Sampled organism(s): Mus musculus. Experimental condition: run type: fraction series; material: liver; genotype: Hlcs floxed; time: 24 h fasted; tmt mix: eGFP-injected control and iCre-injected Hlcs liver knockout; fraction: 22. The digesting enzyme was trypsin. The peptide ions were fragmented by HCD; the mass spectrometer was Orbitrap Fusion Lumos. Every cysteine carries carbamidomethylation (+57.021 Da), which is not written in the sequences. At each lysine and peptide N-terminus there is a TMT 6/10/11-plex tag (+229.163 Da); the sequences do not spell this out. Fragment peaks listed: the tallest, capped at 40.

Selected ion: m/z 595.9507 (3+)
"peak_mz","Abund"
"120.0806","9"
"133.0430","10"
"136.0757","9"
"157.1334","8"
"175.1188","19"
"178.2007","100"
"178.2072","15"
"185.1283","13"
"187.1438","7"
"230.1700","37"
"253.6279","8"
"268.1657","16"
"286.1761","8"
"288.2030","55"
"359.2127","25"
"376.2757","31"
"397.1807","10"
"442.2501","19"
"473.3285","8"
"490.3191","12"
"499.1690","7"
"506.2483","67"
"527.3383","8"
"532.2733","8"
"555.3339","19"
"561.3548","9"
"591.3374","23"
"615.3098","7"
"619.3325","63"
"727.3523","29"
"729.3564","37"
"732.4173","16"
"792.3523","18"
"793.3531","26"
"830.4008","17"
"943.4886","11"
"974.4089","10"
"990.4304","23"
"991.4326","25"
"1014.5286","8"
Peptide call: EM(+15.99)LICTNM(+15.99)EDLR, confident
PTMs: oxidation on M2 and oxidation on M8
Share of listed intensity explained: 59%
Protein match: Septin-10 (Septin10, Q8C650)
Residues: 273-284
Measured neutral mass: 1784.830 Da
Order not fixed by the main ion series: C5-T6, N7-M8, E9-D10
Annotated peaks: imm(C(cam)) at 133.0430; y1 at 175.1188; intact tag at 230.1700; y2 at 288.2030; b1 at 359.2127; y6^2+ at 397.1807; b2-CH4SO at 442.2501; b2 at 506.2483; y4 at 532.2733; b3-CH4SO at 555.3339; a3 at 591.3374; y5-CH4SO at 615.3098; b3 at 619.3325; y6-CH4SO at 729.3564; b4 at 732.4173; y6 at 793.3531; y7-CH4SO at 830.4008; y8-CH4SO at 990.4304; y8-CH4SO 13C at 991.4326